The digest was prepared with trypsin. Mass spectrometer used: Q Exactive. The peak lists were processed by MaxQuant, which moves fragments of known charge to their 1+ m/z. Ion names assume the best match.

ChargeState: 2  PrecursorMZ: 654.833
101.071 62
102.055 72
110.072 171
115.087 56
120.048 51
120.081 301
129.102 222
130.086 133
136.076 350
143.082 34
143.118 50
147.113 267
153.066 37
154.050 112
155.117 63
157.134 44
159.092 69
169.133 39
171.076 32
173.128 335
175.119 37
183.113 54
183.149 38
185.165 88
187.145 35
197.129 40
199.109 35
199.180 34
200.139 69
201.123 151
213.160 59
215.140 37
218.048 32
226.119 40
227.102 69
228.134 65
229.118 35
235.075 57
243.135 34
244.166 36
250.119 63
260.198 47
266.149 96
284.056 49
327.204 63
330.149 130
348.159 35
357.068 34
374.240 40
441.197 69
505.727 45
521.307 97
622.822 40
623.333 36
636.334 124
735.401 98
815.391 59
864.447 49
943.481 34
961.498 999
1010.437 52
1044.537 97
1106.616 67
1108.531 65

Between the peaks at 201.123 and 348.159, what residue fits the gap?
The match is methionine (M) with oxidation: gap 147.036, residue mass 147.035.

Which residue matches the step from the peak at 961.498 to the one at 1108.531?
That is a gap of 147.033, so it matches methionine (M) with oxidation (residue mass 147.035).

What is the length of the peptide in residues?
Length: 11 residues.

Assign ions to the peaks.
{"y1": 147.113, "y2": 260.198, "y3": 374.240, "y4": 521.307, "y5": 636.334, "y6": 735.401, "y7": 864.447, "y8": 961.498, "y9": 1108.531, "b2": 201.123, "b3": 348.159, "y1-H2O": 129.102, "y1-NH3": 130.086, "y8-H2O": 943.481, "y9-CH4SO": 1044.537, "b2-H2O": 183.113, "b3-H2O": 330.149, "a2": 173.128, "int PE-CO": 199.109, "int NL-CO": 200.139, "int PE": 227.102, "int NL": 228.134, "int EV": 229.118, "int SM[Oxidation]": 235.075, "int PEVD": 441.197, "imm(E)": 102.055, "imm(F)": 120.081}

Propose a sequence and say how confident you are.
ISM[Oxidation]PEVDFNLK, probability 90%

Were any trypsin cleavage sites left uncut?
Zero.

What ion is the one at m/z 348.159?
The signal at m/z 348.159 is annotated b3: the first 3 residues (ISM), charge 1+.